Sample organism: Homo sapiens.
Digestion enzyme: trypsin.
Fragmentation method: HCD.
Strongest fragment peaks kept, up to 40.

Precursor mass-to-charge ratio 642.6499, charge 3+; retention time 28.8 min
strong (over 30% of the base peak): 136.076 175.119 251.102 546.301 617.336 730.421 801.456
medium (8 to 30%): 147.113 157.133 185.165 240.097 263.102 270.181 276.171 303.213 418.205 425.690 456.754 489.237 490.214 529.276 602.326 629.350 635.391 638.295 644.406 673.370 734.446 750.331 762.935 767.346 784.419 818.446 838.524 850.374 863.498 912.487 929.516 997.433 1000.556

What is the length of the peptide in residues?
16 amino acid residues.

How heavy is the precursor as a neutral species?
In daltons, 1924.928, from (m/z − 1.00728) × 3.

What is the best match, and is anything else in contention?
(carb)-GFKFDETEQALANERK [almost certain]

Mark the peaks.
y1+ 147.11 | internal-FD 263.10 | internal-FK 276.17 | y2+ 303.21 | b7-H2O++ 425.69 | y8-NH3++ 456.75 | b8-H2O++ 490.21 | y4-NH3+ 529.28 | y4+ 546.30 | y5+ 617.34 | b5+ 638.30 | y6+ 730.42 | y7+ 801.46 | b7-H2O+ 850.37 | y8-NH3+ 912.49 | y8+ 929.52 | b8+ 997.43

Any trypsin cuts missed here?
Missed sites: 2, after K3 and R15.

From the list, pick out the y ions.
y1, y2, y4, y5, y6, y7 and y8.

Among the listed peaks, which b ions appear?
b5 and b8.